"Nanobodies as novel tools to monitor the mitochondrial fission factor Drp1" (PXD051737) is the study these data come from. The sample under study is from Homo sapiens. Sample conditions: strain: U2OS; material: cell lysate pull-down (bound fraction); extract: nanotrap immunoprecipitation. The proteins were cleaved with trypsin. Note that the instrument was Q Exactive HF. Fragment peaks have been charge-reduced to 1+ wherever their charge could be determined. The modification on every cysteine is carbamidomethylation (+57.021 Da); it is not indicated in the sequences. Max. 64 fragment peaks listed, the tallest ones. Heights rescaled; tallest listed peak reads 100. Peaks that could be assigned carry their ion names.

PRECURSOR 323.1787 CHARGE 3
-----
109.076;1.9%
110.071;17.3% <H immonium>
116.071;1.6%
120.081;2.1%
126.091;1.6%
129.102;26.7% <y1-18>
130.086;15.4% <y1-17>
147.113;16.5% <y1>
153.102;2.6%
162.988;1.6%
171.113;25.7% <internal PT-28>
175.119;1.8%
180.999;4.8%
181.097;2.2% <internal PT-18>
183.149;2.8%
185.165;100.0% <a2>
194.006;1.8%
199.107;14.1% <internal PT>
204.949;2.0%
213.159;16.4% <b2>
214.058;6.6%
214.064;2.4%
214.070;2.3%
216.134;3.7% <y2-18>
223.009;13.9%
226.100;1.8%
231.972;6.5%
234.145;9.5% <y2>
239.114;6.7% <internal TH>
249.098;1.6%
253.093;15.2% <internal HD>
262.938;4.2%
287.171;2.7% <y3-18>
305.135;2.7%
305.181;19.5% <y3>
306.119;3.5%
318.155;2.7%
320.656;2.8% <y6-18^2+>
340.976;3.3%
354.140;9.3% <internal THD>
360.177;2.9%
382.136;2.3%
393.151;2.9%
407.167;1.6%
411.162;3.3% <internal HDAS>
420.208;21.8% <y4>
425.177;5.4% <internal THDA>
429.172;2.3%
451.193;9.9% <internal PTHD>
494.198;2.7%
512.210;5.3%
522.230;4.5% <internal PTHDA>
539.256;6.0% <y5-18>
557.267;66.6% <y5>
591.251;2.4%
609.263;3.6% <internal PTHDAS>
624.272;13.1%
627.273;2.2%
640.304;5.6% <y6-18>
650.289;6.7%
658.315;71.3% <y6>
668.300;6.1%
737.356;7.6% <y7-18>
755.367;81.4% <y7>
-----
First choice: VLPTHDASK [very strong]
Modified residues: none
Elemental formula: C42H70N12O14
Theoretical neutral mass: 966.5134 Da
Mass error: +0.9 ppm
Intensity explained: 82%
Organism: Homo sapiens
Precursor neutral mass: 966.514 Da
Order not shown by the fragments: V1-L2